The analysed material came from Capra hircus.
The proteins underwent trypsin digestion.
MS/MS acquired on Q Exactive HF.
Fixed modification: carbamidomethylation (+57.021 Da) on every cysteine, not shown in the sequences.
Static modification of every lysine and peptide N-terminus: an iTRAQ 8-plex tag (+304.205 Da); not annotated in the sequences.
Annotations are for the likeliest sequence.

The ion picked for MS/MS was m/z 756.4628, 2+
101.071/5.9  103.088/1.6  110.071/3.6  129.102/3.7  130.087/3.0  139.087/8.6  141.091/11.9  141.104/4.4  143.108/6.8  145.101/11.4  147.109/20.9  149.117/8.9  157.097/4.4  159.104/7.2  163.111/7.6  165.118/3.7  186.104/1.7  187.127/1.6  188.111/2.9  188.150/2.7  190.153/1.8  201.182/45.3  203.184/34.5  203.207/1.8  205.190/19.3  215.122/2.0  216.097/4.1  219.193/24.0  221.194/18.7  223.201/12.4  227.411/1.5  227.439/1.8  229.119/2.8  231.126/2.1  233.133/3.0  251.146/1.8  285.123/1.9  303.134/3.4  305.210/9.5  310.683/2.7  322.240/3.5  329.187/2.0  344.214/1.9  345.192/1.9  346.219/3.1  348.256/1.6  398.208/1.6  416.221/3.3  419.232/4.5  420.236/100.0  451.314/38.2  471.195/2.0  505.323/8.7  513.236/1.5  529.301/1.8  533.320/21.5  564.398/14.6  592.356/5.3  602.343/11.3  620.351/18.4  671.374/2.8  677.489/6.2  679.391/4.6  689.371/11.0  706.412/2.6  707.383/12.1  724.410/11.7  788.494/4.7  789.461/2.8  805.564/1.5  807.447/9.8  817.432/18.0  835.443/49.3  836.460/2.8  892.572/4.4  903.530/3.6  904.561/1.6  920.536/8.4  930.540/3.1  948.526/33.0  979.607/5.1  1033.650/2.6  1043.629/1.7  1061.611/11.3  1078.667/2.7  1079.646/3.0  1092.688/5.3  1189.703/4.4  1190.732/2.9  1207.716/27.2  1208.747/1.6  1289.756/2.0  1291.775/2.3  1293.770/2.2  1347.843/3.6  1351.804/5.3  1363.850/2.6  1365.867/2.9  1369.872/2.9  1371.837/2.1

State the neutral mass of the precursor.
1510.911 Da, which is the difference m/z − 1.00728 multiplied by 2.

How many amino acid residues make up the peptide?
Length: 8 residues.

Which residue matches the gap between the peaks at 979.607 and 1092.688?
That is a gap of 113.081, so it matches leucine or isoleucine (L/I) (residue mass 113.084).

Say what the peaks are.
mz,ion
101.071,immonium Q
216.097,int. SQ
305.210,whole tag
420.236,b1
451.314,y1
505.323,a2
533.320,b2
564.398,y2
592.356,a3
602.343,b3-H2O
620.351,b3
677.489,y3
679.391,a4
689.371,b4-H2O
707.383,b4
807.447,a5
817.432,b5-H2O
835.443,b5
892.572,y5
920.536,a6
948.526,b6
979.607,y6
1061.611,b7
1092.688,y7

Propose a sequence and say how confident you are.
1. DLSSQLLK	high

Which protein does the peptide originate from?
Cytoplasmic dynein 1 heavy chain 1 (DYNC1H1, A0A452FYL3), residues 386 to 393 (shared; other genes: 1).

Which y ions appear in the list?
y1, y2, y3, y5, y6 and y7.